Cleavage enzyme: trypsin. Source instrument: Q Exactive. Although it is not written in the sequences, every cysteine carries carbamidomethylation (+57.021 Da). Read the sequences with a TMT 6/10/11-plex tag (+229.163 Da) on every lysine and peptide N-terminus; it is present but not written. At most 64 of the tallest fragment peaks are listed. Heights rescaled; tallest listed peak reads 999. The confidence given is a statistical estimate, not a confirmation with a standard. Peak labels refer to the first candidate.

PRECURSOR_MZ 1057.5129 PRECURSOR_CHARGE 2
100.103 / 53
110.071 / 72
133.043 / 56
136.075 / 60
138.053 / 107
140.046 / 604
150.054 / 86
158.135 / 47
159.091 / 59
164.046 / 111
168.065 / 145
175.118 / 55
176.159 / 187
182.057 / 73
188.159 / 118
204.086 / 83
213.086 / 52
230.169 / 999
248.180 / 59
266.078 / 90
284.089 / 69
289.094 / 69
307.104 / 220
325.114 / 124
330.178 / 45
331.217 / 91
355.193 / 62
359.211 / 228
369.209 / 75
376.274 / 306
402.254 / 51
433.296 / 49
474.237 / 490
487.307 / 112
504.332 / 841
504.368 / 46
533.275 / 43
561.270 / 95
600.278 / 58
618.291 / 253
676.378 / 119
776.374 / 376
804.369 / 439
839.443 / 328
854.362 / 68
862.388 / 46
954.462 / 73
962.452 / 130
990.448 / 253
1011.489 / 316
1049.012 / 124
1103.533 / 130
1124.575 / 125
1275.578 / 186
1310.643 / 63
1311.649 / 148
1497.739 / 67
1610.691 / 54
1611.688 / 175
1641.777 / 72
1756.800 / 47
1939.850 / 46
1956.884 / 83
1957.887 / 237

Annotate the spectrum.
376.27 y1; 504.33 y2; 676.38 y4; 839.44 y5; 954.46 y6; 1011.49 y7; 1124.58 y8; 1310.64 y9; 359.21 b1; 474.24 b2; 561.27 b3; 618.29 b4; 804.37 b5; 990.45 b6; 1103.53 b7; 1275.58 b9; 1610.69 b12; 487.31 y2-NH3; 600.28 b4-H2O; 331.22 a1; 533.28 a3; 776.37 a5; 962.45 a6; 136.08 immonium Y; 159.09 immonium W; 230.17 cleaved tag

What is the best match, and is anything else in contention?
EDSGWWIGDYGDQK, probability 99%

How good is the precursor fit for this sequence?
The expected m/z is 1057.5152, making the error -2.2 ppm.

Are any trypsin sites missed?
None were missed.

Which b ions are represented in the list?
b1, b2, b3, b4, b5, b6, b7, b9 and b12.

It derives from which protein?
Phosphoinositide phospholipase C (NEMVEDRAFT_v1g124290, A7SMY6), residues 273 to 286.